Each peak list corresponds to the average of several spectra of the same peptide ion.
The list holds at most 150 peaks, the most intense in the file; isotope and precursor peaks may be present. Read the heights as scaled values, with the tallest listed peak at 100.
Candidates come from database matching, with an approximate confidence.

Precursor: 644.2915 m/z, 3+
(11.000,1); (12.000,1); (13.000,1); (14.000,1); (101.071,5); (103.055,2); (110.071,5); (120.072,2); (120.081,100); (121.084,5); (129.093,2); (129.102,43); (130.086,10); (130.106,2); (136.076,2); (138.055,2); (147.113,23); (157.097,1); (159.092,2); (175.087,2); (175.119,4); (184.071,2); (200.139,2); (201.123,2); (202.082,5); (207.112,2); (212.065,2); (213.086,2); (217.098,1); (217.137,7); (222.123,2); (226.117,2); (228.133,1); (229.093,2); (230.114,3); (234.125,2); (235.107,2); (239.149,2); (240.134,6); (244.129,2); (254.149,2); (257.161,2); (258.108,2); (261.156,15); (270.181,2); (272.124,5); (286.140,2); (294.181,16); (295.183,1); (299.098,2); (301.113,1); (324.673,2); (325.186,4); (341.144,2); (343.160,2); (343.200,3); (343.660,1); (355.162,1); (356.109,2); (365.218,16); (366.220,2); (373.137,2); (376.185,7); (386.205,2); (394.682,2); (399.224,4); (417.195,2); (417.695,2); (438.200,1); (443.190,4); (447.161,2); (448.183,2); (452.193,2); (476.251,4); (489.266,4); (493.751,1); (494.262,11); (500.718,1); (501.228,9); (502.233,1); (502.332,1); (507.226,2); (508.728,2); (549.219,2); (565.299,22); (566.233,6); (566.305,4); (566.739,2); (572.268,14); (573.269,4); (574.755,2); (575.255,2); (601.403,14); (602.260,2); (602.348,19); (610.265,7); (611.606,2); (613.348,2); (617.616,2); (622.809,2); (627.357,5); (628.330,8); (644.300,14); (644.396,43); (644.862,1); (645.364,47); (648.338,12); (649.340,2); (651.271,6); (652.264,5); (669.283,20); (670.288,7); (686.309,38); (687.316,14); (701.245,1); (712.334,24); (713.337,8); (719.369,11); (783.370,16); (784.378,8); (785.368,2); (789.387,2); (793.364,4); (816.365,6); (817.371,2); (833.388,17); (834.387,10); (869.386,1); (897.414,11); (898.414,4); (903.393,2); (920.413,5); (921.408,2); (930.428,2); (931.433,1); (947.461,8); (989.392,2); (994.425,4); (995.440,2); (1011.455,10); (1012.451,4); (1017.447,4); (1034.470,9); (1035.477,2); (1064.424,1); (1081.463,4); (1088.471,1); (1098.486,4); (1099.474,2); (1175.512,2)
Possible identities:
#1 KQEDANFSNNAM(ox)AEAFK: very strong
Chemical formula: C81H123N23O30S | Calculated monoisotopic mass: 1929.8527 Da | Bond coverage: 15 of 16 | Organism: Escherichia coli | Order taken from the database: K1-Q2
Interpreted peaks: immonium Q at 101.071, b2-H2O^2+ at 120.081, y1-H2O at 129.102, y1-NH3 at 130.086, y1-H2O M+1 at 130.106, y1 at 147.113, internal SN-H2O at 184.071, internal SN at 202.082, internal FS-CO at 207.112, internal FS-H2O at 217.098, internal NN at 229.093, internal QE-CO at 230.114, internal FS at 235.107, b2-H2O at 239.149, b2-NH3 at 240.134, b2 at 257.161, internal QE at 258.108, internal AEA at 272.124, y2 at 294.181, y2 M+1 at 295.183, internal DAN at 301.113, y3 at 365.218, y3 M+1 at 366.220, internal QED at 373.137, b3 at 386.205, b7^2+ at 417.195, b7^2+ M+1 at 417.695, internal NNAM(ox) at 447.161, internal DANF at 448.183, b8-NH3^2+ at 452.193, y4-H2O at 476.251, y4 at 494.262, b4 at 501.228, b4 M+1 at 502.233, b9-H2O^2+ at 508.728, y5 at 565.299, b10-NH3^2+ at 566.233, y5 M+1 at 566.305, b10-NH3^2+ M+1 at 566.739, b5 at 572.268, b5 M+1 at 573.269, b10^2+ at 574.755, b10^2+ M+1 at 575.255, b11^2+ at 610.265, precursor^3+ at 644.300, y6-CH4SO at 648.338, y6-CH4SO M+1 at 649.340, b6-NH3 at 669.283, b6-NH3 M+1 at 670.288, b6 at 686.309, b6 M+1 at 687.316, y6 at 712.334, y6 M+1 at 713.337, y7-CH4SO at 719.369, y7 at 783.370, y7 M+1 at 784.378, y7 M+2 at 785.368, b7 at 833.388, b7 M+1 at 834.387, y8 at 897.414, y8 M+1 at 898.414, b8-NH3 at 903.393, b8 at 920.413, b8 M+1 at 921.408, y9-CH4SO at 947.461, y9-NH3 at 994.425, y9-NH3 M+1 at 995.440, y9 at 1011.455, y9 M+1 at 1012.451, y10-NH3 at 1081.463, y10 at 1098.486, y10 M+1 at 1099.474

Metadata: The origin of the sample is Escherichia coli. Which fragmentation method? HCD.